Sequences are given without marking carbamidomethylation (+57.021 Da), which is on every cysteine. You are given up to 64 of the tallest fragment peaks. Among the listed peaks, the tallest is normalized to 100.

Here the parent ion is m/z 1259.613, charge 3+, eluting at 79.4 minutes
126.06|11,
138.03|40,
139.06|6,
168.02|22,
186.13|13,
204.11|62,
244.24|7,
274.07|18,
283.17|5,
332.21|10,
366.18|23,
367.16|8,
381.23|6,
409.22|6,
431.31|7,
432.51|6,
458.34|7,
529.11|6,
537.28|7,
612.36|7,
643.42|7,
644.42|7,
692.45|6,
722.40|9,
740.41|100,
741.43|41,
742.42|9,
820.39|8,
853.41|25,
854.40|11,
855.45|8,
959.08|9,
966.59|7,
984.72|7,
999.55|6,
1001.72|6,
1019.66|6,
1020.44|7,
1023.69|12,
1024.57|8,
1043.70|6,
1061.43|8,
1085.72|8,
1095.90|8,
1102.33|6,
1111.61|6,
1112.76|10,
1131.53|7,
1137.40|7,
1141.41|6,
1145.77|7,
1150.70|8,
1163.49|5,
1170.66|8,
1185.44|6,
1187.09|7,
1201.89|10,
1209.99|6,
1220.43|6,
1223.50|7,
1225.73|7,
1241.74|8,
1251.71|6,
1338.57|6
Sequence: FYFYAQTSAGSGSQITEEAVTTVDEAGILPPDVGAGK
Probability: 0.90
Close rivals: none found
Elemental formula: C168H254N40O59
Bonds covered: 15 of 36
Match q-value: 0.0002
Species: Homo sapiens
Precursor neutral mass: 3775.817 Da
Fragment annotation: 740.41 is y8, 204.11 is y2, 741.43 is y8 iso1, 138.03 is y3 2+, 853.41 is y9, 186.13 is y2-H2O, 1023.69 is y11, 854.40 is y9 iso1, 332.21 is y4, 722.40 is y8-H2O, 1170.66 is b22 2+, 1024.57 is y11 iso1, 820.39 is b6, 966.59 is y10, 643.42 is y7, 1223.50 is b11, 431.31 is y5, 458.34 is b3, 692.45 is b5, 1338.57 is y14, 283.17 is a2

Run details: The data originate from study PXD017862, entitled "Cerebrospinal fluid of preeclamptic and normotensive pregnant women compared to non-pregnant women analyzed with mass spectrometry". Taxonomy: Homo sapiens. Experimental condition: material: cerebrospinal fluid; clinical group: preeclampsia. Digested with trypsin. Spectra from Orbitrap Fusion Lumos. Fragment masses are of low resolution, good to about 0.5 m/z.